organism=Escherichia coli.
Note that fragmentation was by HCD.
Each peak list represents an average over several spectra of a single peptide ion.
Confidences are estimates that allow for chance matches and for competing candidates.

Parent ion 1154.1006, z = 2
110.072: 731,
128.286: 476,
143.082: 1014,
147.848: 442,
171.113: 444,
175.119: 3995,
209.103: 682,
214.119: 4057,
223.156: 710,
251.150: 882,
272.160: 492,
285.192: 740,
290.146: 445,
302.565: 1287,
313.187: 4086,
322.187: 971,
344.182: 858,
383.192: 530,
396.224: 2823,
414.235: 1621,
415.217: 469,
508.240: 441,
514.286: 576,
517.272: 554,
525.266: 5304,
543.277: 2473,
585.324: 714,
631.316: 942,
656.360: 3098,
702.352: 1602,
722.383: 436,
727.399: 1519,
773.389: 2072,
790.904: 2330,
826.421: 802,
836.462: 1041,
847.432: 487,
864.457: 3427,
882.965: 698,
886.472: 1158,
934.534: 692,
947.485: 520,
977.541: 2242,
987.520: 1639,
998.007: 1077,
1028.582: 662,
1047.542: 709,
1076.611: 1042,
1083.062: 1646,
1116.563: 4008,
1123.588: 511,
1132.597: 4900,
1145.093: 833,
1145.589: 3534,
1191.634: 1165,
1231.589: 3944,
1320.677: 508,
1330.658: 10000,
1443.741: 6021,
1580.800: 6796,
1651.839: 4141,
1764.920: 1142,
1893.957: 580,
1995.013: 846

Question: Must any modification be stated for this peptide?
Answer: Modified: yes (carbamylation on the N-terminus).

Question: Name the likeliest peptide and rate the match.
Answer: [+43.0058]-VAVTELAHIVDETLAANNLDR, very strong

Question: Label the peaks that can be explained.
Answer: imm(H) = 110.072 | b1+ = 143.082 | internal AV = 171.113 | y1+ = 175.119 | internal AH = 209.103 | b2+ = 214.119 | internal HI-CO = 223.156 | internal HI = 251.150 | internal AVT = 272.160 | a3+ = 285.192 | y2+ = 290.146 | b3+ = 313.187 | internal LAH = 322.187 | internal TEL = 344.182 | b4-H2O+ = 396.224 | b4+ = 414.235 | internal TELA = 415.217 | y4+ = 517.272 | b5-H2O+ = 525.266 | b5+ = 543.277 | y5+ = 631.316 | b6+ = 656.360 | y6+ = 702.352 | b7+ = 727.399 | y7+ = 773.389 | y14++ = 790.904 | y15++ = 826.421 | a8+ = 836.462 | b8+ = 864.457 | y16++ = 882.965 | y8+ = 886.472 | y17++ = 947.485 | b9+ = 977.541 | y9+ = 987.520 | y18++ = 998.007 | y19++ = 1047.542 | b10+ = 1076.611 | y20++ = 1083.062 | y10+ = 1116.563 | precursor-H2O++ = 1145.093 | precursor-NH3++ = 1145.589 | b11+ = 1191.634 | y11+ = 1231.589 | b12+ = 1320.677 | y12+ = 1330.658 | y13+ = 1443.741 | y14+ = 1580.800 | y15+ = 1651.839 | y16+ = 1764.920 | y17+ = 1893.957 | y18+ = 1995.013

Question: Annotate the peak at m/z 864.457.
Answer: m/z 864.457 = b8+; the first 8 residues (VAVTELAH), charge 1+.

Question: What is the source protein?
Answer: Beta-ketoacyl-[acyl-carrier-protein] synthase III (fabH, P0A6R0), residues 215 to 235.

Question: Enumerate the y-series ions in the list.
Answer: y1, y2, y4, y5, y6, y7, y8, y9, y10, y11, y12, y13, y14, y15, y16, y17, y18, y19 and y20.